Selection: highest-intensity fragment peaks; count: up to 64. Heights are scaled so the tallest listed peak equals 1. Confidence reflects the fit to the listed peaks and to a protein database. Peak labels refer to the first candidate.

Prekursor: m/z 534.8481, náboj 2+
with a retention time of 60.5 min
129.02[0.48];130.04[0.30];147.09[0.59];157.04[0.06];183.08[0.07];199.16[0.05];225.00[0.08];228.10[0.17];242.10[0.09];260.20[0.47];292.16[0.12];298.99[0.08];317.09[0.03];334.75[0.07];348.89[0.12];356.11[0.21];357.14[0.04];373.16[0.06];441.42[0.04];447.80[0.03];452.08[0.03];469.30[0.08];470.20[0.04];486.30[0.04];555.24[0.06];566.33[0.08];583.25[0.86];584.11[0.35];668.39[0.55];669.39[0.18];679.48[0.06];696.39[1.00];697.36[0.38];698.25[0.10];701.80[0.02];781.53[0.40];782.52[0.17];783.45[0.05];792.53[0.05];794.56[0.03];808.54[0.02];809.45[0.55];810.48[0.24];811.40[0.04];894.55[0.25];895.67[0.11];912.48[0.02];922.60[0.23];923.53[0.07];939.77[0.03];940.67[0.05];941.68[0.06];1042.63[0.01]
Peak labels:
147.09  y1
260.20  y2
373.16  y3
486.30  y4
912.48  y8
228.10  b2
356.11  b3
469.30  b4
583.25  b5
696.39  b6
809.45  b7
922.60  b8
242.10  y2-H2O
566.33  b5-NH3
679.48  b6-NH3
792.53  b7-NH3
129.02  a1
555.24  a5
894.55  a8 or y8-H2O
357.14  b3 M+1
470.20  b4 M+1
584.11  b5 M+1
697.36  b6 M+1
810.48  b7 M+1
923.53  b8 M+1
Suggested sequence: RAQLNIILK, probability 99%
Mods: none
Chemical formula: C48H89N15O12
Calculated monoisotopic mass: 1067.6815 Da
Precursor mass error: +0.1 ppm
Share of listed intensity explained: 69%
Bond coverage: 8 of 8
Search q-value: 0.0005
From protein: Lysosome membrane protein 2a (scarb2a, Q8JGR8)
Protein positions: 390-398
Protein's organism: Danio rerio
Observed mass: 1067.682 Da
Stretches of unproven order: none

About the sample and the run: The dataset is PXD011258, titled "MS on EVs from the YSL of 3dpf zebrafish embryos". Source organism: Danio rerio. Enzymatic digestion was performed using trypsin. The mass spectrometer used was LTQ Orbitrap, with HCD as the fragmentation method. The fragment scans are low resolution (about ±0.5 m/z).